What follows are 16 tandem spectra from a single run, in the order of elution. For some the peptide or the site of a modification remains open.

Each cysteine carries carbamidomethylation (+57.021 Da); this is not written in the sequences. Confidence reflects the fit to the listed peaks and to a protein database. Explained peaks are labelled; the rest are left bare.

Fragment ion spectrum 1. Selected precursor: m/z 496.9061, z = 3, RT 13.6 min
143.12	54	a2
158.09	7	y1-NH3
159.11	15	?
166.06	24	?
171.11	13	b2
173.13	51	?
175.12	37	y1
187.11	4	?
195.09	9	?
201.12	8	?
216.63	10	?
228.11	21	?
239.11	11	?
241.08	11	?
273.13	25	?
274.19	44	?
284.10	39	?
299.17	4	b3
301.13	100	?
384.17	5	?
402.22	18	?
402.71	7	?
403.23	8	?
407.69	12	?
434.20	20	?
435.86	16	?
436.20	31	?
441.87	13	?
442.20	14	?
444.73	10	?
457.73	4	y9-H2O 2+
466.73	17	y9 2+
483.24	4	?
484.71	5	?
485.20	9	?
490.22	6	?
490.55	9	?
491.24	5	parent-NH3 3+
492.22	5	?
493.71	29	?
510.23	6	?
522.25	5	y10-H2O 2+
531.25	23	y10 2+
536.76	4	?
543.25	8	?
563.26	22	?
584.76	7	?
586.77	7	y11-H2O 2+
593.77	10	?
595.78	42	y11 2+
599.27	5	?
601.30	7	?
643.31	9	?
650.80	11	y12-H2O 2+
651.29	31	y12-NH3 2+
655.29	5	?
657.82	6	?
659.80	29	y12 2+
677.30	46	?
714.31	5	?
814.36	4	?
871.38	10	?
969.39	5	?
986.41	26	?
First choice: GLQEEEGGGRETAR (strong, 90%)
Share of listed intensity explained: 27%
Species: Bos taurus
Neutral mass: 1487.696 Da

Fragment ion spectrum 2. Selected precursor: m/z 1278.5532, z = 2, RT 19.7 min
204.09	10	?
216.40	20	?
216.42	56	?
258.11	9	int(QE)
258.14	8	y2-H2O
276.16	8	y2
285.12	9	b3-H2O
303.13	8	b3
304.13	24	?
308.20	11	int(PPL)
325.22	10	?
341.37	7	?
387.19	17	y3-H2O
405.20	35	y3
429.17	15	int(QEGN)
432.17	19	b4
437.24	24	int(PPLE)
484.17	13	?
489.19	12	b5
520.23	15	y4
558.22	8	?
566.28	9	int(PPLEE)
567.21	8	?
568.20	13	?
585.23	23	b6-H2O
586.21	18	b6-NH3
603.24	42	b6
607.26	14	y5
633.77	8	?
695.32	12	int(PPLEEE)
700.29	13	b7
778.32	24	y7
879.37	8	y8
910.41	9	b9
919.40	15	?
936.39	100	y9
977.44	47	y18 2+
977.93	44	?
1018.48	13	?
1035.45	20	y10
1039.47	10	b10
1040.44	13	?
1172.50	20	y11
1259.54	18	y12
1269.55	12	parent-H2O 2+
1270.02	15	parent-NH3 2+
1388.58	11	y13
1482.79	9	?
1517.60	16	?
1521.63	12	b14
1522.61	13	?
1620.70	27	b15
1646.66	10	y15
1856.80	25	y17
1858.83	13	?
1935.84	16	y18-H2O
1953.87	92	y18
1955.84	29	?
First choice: SSQEGNPPLEEESHVGTGNSDEEK (very strong, 99%)
Share of listed intensity explained: 70%
Species: Bos taurus
Neutral mass: 2555.092 Da

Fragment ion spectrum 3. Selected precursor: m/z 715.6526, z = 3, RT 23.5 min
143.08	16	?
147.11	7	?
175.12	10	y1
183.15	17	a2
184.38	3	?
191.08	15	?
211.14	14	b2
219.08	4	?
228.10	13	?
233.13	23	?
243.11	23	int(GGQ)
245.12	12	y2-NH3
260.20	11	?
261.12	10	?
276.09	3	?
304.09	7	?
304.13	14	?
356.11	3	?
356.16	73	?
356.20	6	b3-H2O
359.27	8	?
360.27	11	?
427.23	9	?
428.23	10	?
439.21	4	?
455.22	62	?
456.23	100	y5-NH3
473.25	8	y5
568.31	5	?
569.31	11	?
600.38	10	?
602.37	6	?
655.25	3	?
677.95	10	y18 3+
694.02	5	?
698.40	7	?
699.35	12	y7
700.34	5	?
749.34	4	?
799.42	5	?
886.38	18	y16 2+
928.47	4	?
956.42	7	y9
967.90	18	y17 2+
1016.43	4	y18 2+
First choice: LPYGGQCRPCPCPEGPGSR (strong, 90%)
Share of listed intensity explained: 41%
Species: Bos taurus
Neutral mass: 2143.936 Da

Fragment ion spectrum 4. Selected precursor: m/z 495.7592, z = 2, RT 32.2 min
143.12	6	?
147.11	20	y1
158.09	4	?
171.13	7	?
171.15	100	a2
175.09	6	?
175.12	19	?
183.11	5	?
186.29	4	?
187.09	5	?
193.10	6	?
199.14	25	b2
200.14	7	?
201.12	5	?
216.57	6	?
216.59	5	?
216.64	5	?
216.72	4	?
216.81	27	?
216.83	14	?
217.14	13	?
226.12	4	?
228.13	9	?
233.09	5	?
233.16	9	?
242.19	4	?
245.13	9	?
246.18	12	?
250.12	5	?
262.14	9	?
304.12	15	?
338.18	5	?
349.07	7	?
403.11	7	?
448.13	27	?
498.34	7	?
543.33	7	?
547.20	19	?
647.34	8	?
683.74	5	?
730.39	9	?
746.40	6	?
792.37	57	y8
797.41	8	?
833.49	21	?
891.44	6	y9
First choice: VVGVSDGETK (strong, 90%)
Share of listed intensity explained: 36%
Species: Bos taurus
Neutral mass: 989.504 Da

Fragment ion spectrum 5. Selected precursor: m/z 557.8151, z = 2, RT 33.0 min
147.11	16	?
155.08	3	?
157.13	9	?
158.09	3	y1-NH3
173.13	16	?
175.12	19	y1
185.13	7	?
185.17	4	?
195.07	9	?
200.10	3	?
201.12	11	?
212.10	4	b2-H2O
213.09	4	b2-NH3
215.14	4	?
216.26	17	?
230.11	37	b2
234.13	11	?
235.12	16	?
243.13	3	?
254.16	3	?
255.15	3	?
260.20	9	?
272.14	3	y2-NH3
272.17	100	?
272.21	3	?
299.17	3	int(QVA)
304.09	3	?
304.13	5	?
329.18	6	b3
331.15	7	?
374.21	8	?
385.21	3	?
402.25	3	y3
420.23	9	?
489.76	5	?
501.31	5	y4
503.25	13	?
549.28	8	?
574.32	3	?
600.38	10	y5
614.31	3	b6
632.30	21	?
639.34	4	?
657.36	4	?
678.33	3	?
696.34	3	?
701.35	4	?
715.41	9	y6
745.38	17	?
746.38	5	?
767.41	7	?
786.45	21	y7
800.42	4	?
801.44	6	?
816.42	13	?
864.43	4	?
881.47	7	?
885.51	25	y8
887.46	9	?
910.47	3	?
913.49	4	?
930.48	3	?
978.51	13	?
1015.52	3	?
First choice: TQVADVVINR (very strong, 99%)
Share of listed intensity explained: 26%
Species: Bos taurus
Neutral mass: 1113.616 Da
Probable co-eluting peptide: QKAETVQAALEEAQR (3+, m/z 557.96): y3 374.21, y4 503.25, y5 632.30, b6 657.36, y6 745.38, y7 816.42, y8 887.46, y9 1015.52

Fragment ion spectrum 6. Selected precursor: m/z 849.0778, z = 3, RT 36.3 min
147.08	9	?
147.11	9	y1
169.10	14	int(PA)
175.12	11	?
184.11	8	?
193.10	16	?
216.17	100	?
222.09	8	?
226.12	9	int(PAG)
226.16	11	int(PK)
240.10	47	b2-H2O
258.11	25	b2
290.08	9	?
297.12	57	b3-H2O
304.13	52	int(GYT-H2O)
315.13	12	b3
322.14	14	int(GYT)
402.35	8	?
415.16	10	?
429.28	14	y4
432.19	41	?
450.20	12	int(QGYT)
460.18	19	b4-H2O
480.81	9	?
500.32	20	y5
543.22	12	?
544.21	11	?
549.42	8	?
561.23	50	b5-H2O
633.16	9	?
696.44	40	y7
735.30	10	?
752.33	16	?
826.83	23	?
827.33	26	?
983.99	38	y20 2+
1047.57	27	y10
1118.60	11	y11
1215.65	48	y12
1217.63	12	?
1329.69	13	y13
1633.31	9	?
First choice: EQGYTPSGPGNQNPAGMYPVAGPKK (strong, 90%)
Share of listed intensity explained: 60%
Species: Bos taurus
Neutral mass: 2544.212 Da

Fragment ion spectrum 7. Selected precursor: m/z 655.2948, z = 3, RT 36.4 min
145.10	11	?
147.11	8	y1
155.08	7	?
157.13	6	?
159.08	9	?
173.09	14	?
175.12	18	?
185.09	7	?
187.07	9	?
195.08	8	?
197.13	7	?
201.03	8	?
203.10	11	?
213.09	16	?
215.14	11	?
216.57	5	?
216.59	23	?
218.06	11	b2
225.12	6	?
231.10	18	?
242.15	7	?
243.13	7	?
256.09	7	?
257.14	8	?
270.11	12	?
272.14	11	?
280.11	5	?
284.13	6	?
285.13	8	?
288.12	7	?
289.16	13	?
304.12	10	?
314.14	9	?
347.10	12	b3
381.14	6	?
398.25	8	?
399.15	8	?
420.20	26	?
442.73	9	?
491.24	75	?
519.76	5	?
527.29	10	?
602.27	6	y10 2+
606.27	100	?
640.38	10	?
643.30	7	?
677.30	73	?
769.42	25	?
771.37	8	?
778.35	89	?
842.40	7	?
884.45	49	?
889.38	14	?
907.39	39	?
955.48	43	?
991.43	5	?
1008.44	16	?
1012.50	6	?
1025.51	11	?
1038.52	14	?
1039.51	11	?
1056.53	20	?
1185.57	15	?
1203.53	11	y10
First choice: GCEIISTPDQDHTDFTK (strong, 90%)
Share of listed intensity explained: 5%
Species: Bos taurus
Neutral mass: 1962.863 Da
Probable co-eluting peptide: LQRELEDATETADAMNR (3+, m/z 654.98): y1 175.12, b2 242.15, y2 289.16, b3 398.25, y3 420.20, y4 491.24, b4 527.29, y5 606.27, b5 640.38, y6 677.30, b6 769.42, y7 778.35, b7 884.45, y8 907.39, b8 955.48, y9 1008.44, b9 1056.53, b10 1185.57

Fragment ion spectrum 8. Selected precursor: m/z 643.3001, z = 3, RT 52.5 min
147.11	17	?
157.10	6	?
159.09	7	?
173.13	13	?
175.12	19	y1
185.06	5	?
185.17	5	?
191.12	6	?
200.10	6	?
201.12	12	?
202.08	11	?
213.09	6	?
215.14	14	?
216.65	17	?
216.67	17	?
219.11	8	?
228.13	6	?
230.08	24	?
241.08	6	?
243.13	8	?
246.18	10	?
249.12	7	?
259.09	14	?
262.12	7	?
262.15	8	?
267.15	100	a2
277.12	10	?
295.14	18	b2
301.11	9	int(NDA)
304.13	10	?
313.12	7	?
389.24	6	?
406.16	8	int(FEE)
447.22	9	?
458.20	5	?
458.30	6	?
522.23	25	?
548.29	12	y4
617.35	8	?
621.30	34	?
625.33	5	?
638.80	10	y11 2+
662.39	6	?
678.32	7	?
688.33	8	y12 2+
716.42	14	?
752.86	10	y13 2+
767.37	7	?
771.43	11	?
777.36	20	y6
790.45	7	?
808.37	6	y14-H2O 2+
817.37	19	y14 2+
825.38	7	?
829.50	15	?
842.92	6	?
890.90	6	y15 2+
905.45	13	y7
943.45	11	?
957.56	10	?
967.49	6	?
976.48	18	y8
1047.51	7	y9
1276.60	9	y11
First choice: FFEEVNDAAKNDMLER (very strong, 99%)
Share of listed intensity explained: 38%
Species: Bos taurus
Neutral mass: 1926.878 Da

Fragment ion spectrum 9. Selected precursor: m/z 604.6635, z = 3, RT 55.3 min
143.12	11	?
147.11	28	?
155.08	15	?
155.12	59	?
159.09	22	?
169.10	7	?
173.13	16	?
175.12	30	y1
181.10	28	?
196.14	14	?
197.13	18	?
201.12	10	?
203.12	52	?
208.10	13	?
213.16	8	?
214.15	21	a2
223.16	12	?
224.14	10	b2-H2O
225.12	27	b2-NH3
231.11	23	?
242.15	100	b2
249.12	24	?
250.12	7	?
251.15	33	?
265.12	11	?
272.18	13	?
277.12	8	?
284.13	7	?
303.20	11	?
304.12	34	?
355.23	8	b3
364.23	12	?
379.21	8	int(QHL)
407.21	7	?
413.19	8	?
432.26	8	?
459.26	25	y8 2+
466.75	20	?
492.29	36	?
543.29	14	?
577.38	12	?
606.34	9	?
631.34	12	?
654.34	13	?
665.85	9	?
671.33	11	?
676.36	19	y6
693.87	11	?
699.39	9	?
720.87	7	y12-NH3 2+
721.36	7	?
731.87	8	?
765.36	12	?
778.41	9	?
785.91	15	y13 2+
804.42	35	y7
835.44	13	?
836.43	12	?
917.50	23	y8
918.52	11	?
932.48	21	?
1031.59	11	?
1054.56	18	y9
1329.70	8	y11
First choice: LQIQFQHLQASETLR (very strong, 99%)
Share of listed intensity explained: 31%
Species: Bos taurus
Neutral mass: 1810.969 Da

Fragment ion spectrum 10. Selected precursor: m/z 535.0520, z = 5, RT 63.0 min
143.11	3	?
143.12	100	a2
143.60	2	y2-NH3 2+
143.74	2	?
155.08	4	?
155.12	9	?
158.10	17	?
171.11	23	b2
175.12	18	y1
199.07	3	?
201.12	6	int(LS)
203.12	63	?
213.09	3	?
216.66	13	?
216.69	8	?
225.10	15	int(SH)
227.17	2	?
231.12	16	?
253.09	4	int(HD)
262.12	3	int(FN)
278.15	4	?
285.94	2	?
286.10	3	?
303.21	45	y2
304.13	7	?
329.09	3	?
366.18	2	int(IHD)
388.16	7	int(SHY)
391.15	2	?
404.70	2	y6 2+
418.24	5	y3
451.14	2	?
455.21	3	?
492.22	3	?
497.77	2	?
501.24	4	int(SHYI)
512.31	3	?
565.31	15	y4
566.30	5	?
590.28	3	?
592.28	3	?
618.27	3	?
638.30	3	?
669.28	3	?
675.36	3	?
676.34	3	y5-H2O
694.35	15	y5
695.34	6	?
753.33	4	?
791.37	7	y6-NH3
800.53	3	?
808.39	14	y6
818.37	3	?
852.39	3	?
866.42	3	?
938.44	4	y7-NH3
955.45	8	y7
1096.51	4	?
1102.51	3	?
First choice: AVM[Oxidation]VSHYIHDLSSEMFNEFDKR (weak, 50%); else AVMVSHYIHDLSSEM[Oxidation]FNEFDKR (very weak, 35%)
Localization is not certain.
Neutral mass: 2670.224 Da

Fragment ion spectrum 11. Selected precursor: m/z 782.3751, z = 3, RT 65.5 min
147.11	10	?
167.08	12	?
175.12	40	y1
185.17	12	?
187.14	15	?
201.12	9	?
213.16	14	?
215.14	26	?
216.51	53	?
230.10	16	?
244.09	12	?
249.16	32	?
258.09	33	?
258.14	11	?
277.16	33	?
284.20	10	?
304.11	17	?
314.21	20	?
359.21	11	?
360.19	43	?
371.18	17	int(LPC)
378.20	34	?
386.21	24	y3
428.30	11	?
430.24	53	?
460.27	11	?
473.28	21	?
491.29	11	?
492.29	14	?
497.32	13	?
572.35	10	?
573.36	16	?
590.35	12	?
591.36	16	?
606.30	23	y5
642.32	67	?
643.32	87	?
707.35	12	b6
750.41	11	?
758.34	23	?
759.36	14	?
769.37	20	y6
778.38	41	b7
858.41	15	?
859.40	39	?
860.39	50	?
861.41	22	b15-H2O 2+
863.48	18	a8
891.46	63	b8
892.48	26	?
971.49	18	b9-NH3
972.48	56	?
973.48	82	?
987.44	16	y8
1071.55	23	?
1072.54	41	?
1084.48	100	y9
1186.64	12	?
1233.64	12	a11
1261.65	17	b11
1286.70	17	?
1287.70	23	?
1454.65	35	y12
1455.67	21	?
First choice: GRTTYQALPCLPSMYGYPNR (strong, 90%)
Share of listed intensity explained: 28%
Species: Bos taurus
Neutral mass: 2344.103 Da
Probable co-eluting peptide: LYTLVLTDPDAPSR (2+, m/z 780.92): b2 277.16, y3 359.21, b3 378.20, y4 430.24, b5 590.35, y6 642.32

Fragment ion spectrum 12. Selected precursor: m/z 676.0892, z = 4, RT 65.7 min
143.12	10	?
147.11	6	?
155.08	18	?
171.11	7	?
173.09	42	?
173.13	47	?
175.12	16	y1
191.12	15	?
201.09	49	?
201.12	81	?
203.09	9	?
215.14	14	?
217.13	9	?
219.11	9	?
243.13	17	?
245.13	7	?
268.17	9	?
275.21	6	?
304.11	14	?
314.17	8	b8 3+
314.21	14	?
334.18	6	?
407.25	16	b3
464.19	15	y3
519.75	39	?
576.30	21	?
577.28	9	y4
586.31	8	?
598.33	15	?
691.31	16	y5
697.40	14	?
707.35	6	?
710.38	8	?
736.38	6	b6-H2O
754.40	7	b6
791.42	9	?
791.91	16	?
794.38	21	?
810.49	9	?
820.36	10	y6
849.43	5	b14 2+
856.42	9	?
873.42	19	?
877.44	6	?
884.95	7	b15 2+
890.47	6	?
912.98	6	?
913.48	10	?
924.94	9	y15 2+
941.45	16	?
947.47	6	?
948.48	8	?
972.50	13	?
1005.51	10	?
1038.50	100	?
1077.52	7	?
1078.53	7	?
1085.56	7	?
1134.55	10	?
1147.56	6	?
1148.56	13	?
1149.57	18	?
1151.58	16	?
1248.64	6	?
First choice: RHIPYSVSETRLEEALENLCER (strong, 90%)
Share of listed intensity explained: 13%
Species: Bos taurus
Neutral mass: 2700.328 Da
Probable co-eluting peptide: TVLPFSQEFQR (2+, m/z 676.35): b2 201.12, b3 314.21, y5 707.35, y6 794.38, y8 1038.50, y9 1151.58

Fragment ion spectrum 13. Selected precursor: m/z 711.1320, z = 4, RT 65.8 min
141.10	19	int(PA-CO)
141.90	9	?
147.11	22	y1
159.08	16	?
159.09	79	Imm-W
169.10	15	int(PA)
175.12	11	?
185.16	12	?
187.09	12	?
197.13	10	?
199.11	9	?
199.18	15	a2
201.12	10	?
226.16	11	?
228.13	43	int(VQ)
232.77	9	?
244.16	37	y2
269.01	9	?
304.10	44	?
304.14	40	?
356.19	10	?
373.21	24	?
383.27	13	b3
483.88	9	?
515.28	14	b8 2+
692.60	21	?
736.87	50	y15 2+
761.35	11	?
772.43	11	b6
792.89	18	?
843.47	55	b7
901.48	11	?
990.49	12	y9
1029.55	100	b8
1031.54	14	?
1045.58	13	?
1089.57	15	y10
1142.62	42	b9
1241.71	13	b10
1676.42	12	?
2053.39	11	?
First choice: LIRPEYAWIVQPASGAVYDRPGASPK (strong, 90%)
Share of listed intensity explained: 61%
Species: Bos taurus
Neutral mass: 2840.499 Da

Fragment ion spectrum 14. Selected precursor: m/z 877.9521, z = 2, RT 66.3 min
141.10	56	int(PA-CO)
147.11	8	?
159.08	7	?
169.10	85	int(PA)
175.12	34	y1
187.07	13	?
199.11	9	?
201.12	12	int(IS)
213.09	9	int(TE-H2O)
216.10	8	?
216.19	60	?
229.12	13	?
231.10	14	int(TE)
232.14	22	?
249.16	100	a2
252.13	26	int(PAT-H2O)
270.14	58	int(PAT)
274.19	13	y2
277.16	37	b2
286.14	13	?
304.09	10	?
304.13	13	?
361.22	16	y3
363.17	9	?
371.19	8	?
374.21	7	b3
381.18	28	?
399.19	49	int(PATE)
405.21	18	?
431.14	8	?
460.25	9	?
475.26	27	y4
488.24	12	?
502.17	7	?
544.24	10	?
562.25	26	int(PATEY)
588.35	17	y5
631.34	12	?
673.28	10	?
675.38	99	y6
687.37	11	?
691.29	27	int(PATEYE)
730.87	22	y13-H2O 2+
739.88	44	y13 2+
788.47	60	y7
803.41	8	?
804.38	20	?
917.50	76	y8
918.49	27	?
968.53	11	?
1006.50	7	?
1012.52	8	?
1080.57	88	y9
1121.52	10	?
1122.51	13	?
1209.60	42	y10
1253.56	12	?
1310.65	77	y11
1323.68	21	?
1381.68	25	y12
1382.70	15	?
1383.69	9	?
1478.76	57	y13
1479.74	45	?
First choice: LYPATEYEISLNSVR (very strong, 99%)
Share of listed intensity explained: 70%
Species: Bos taurus
Neutral mass: 1753.890 Da

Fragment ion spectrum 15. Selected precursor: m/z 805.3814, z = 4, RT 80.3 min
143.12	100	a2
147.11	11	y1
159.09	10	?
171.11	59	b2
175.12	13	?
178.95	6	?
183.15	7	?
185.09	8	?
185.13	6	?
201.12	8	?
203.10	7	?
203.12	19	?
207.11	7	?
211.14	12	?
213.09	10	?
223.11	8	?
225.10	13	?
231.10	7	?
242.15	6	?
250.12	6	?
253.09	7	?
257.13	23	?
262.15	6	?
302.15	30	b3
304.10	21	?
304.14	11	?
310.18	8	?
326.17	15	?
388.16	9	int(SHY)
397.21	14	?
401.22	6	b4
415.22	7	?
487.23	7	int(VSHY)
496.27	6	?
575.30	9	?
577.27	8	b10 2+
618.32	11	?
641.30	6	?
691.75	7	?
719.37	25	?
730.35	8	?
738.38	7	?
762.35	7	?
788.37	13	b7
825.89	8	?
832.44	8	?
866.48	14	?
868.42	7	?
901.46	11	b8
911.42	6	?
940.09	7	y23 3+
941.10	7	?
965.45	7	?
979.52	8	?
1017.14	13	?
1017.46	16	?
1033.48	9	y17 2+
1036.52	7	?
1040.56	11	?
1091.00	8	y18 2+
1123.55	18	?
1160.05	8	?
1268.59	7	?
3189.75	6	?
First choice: AVMVSHYIHDLSSEM[Oxidation]FNEFDKRYAQGK (strong, 90%)
Share of listed intensity explained: 36%
Neutral mass: 3217.496 Da
Probable co-eluting peptide: ETLAVNYEKEEEFLTNELSR (3+, m/z 805.40): y1 175.12, b2 231.10, y2 262.15, b4 415.22, y5 618.32, y6 719.37, y8 979.52

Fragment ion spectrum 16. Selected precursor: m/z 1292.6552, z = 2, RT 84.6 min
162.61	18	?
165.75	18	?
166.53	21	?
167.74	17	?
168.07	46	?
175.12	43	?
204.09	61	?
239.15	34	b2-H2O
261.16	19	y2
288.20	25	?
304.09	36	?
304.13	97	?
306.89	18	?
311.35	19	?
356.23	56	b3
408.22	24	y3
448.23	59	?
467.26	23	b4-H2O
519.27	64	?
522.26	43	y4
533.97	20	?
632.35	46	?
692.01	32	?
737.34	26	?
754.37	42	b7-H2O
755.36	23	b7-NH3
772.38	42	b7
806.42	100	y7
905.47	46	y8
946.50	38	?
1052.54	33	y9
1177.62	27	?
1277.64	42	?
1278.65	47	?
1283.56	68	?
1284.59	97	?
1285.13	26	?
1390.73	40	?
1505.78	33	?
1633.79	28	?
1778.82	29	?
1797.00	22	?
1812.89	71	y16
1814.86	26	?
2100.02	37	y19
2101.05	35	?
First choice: QKVEGTEPTTSFNLFVGNLNFNK (strong, 90%)
Share of listed intensity explained: 33%
Species: Bos taurus
Neutral mass: 2583.296 Da

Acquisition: The sample derives from Bos taurus. Experimental condition: material: anterior pituitary; time: 21 weeks of age. Protease for the digest: trypsin. Instrument: Q Exactive HF (fragmentation by HCD).